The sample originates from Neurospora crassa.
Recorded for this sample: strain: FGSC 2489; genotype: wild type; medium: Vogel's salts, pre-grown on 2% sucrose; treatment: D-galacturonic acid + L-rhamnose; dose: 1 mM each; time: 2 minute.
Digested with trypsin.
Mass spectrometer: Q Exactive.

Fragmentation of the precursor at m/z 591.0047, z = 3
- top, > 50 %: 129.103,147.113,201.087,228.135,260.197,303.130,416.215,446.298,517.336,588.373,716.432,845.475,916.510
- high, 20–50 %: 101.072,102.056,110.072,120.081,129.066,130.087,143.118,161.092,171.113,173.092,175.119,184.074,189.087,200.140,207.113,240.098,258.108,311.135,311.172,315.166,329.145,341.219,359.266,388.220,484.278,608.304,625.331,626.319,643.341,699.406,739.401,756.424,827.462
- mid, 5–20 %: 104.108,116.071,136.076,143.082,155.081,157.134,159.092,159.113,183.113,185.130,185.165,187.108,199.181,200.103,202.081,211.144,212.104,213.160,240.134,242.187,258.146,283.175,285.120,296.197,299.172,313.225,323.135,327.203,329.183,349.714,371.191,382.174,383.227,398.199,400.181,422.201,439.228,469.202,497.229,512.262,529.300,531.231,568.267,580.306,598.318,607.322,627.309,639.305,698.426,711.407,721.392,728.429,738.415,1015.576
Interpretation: TSNLIGGLVAEQAASVLK (prob. 99%)
Monoisotopic mass: 1769.9887 Da | Matched intensity: 74% | Bond coverage: 15 of 17 | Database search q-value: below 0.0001 | Protein match: Adenylyl cyclase-associated protein (NCU08008, Q7SAN3) | Protein positions: 87-104 | Organism: Neurospora crassa | Neutral mass: 1769.992 Da
Fragment ions: immonium Q at 101.072, immonium E at 102.056, y1-H2O at 129.103, y1-NH3 at 130.087, AA internal at 143.082, IG-CO internal at 143.118, y1 at 147.113, SV-CO internal at 159.113, a2 at 161.092, IG internal at 171.113, AE-CO internal at 173.092, SN-H2O internal at 184.074, LV-CO internal at 185.165, SV internal at 187.108, b2 at 189.087, QA internal at 200.103, NL-CO internal at 200.140, AE internal at 201.087, SN internal at 202.081, LV internal at 213.160, NL internal at 228.135, EQ-H2O internal at 240.098, ASV-H2O internal at 240.134, y2-H2O at 242.187, EQ internal at 258.108, ASV internal at 258.146, y2 at 260.197, b3-H2O at 285.120, b3 at 303.130, AEQ-H2O internal at 311.135, SNL internal at 315.166, GGLV internal at 327.203, AEQ internal at 329.145, AASV internal at 329.183, NLI internal at 341.219, y7-H2O++ at 349.714, y3 at 359.266, a4 at 388.220, AEQA internal at 400.181, b4 at 416.215, y4 at 446.298, y5 at 517.336, b5 at 529.300, y6 at 588.373, b7-H2O at 625.331, b7-NH3 at 626.319, b7 at 643.341, y7-H2O at 698.426, y7-NH3 at 699.406, y7 at 716.432, a8 at 728.429, b8-H2O at 738.415, b8-NH3 at 739.401, b8 at 756.424, y8-H2O at 827.462, y8 at 845.475, y9 at 916.510, y10 at 1015.576